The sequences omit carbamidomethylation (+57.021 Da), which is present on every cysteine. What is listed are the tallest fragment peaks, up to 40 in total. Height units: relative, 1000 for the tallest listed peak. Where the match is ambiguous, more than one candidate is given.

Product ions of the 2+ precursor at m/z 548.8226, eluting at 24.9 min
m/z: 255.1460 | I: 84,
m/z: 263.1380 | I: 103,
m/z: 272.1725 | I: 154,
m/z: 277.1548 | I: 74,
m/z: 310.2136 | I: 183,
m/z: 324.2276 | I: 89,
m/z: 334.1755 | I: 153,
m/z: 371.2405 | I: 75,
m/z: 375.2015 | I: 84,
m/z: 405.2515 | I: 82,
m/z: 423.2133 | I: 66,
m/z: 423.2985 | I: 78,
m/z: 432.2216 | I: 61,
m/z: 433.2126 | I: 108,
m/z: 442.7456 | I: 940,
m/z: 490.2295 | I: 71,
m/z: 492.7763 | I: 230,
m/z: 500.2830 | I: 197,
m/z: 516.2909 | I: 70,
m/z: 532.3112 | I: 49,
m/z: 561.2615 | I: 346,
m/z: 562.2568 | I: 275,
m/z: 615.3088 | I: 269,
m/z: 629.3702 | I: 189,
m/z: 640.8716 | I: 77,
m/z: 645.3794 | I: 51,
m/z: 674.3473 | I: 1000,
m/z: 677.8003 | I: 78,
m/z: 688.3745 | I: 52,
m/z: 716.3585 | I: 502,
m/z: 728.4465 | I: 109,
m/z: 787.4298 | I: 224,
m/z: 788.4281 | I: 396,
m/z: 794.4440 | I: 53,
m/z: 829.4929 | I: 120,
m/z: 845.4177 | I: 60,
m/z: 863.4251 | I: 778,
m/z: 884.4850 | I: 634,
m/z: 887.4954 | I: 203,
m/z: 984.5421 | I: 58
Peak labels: y(3)+ at 375.2015; y(4)+ at 490.2295; y(5)+ at 561.2615; y(6)+ at 674.3473; y(7)+ at 787.4298; y(8)+ at 884.4850; y(8)++ at 442.7456; b(3)+ at 310.2136; b(4)+ at 423.2985; int. PII at 324.2276
Best match: IVPIIADEAR
Certainty: 0.99
Modifications: none; Calculated mass: 1095.6288 Da; Bond coverage: 6 of 9; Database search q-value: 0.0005; Precursor neutral mass: 1095.631 Da
Likely co-fragmented peptide: SFFTDEVPR [z=2] - y(2)+ at 272.1725; y(3)+ at 371.2405; y(4)+ at 500.2830; y(5)+ at 615.3088; y(6)+ at 716.3585; y(7)+ at 863.4251

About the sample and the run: Protease used: trypsin. Fragment spectra were generated by HCD and measured on Orbitrap Exploris 480.